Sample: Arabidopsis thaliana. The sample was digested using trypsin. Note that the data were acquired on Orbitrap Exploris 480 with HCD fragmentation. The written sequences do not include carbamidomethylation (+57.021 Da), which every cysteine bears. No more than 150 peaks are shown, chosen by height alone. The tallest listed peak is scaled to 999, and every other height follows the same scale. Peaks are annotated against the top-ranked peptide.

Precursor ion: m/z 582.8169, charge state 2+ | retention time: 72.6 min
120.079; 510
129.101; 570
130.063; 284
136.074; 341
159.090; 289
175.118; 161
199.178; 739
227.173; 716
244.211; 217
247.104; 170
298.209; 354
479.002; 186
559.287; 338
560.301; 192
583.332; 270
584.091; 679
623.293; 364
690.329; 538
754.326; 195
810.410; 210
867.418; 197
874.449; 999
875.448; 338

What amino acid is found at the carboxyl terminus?
R = arginine.

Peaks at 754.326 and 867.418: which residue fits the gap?
Subtraction gives 113.092, which matches the residue mass of leucine or isoleucine (L/I) (113.084).

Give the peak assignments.
y1 +R at 175.118, y5 at 623.293, y6 +M at 754.326, y7 +L at 867.418, b2 +LL at 227.173, b3 +A at 298.209, y6-CH4SO at 690.329, y8-CH4SO at 874.449, a2 at 199.178, Imm-F at 120.079, y8-CH4SO isotope at 875.448

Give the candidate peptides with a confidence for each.
LLALMGM[Oxidation]PFR
How sure: 0.98
Other possibilities: nothing close

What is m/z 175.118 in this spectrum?
That's y1 at m/z 175.118, in other words the last residue (R), charge 1+.

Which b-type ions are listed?
b2 and b3.

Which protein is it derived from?
Large ribosomal subunit protein uL5c (RPL5, O04603), residues 224 to 233.

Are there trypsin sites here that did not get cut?
It has none.